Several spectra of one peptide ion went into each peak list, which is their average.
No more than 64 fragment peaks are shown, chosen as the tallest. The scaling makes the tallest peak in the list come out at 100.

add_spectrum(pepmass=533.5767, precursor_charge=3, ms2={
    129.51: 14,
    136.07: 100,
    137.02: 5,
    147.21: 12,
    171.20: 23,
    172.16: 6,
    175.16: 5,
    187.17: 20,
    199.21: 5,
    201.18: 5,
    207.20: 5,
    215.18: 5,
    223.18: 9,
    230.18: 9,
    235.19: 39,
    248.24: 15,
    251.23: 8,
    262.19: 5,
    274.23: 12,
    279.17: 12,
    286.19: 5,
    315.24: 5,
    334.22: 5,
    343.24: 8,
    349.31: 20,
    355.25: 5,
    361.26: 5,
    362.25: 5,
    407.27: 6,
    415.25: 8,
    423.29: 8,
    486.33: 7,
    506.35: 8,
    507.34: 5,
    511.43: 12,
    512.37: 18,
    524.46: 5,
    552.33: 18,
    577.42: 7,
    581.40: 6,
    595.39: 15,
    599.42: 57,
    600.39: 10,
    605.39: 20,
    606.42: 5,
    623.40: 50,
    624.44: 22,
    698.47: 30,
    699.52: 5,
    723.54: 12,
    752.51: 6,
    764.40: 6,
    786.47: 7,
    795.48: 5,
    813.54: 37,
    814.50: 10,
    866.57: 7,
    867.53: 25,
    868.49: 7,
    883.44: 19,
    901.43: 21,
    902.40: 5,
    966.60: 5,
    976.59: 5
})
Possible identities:
1. HPGMEAYDVSYTTK, very strong
Molecular formula: C70H103N17O24S
Calculated monoisotopic mass: 1597.7083 Da
Explained intensity: 69%
Backbone bonds with an ion: 11 of 13
Explained peaks: 136.07 (imm Y), 147.21 (y1), 175.16 (y3++), 207.20 (a2), 230.18 (y2-H2O), 235.19 (b2), 248.24 (y2), 274.23 (b3-H2O), 349.31 (y3), 407.27 (y7++), 423.29 (b4), 512.37 (y4), 552.33 (b5), 581.40 (y5-H2O), 595.39 (a6), 599.42 (y5), 600.39 (y5 iso1), 605.39 (b6-H2O), 606.42 (b6-H2O iso1), 623.40 (b6), 624.44 (b6 iso1), 698.47 (y6), 699.52 (y6 iso1), 786.47 (b7), 795.48 (y7-H2O), 813.54 (y7), 814.50 (y7 iso1), 883.44 (b8-H2O), 901.43 (b8), 902.40 (b8 iso1), 976.59 (y8)

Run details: Organism(s): Zea mays. Fragmentation mode: HCD. Fragment m/z values are accurate only to about 0.5.